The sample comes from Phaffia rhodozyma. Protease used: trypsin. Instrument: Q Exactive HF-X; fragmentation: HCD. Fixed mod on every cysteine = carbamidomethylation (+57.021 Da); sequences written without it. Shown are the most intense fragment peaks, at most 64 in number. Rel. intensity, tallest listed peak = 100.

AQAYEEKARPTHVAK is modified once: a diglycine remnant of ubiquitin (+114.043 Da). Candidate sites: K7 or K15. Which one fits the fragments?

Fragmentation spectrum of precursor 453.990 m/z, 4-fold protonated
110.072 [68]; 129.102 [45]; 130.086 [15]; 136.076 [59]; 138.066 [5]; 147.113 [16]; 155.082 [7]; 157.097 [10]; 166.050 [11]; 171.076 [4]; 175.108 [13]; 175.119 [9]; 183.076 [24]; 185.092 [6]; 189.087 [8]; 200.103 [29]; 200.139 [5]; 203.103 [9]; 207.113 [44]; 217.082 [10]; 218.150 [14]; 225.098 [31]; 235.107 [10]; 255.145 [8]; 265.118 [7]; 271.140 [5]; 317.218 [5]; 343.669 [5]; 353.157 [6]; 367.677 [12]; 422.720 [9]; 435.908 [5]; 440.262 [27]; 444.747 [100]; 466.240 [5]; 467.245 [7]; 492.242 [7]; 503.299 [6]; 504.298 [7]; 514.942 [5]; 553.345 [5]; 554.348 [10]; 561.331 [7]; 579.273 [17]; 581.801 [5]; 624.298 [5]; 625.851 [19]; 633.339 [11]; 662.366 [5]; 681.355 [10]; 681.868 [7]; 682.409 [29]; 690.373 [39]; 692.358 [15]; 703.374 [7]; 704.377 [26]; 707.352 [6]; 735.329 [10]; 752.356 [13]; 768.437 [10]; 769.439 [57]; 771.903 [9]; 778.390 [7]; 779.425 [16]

The modification is on K7: AQAYEEK(+114.04)ARPTHVAK. y1 at 147.113, y2 at 218.150 and y8 2+ at 440.262 can be matched with the modification on K7, but not with it on K15.

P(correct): 99%
Explained peaks:
110.07  Imm-H
129.10  y1-H2O
130.09  y1-NH3
136.08  Imm-Y
147.11  y1
183.08  b2-NH3
200.10  b2
200.14  y2-H2O
218.15  y2
271.14  b3
317.22  y3
440.26  y8 2+
514.94  y12 3+
561.33  y9 2+
625.85  y10 2+
690.37  y11 2+
771.90  y12 2+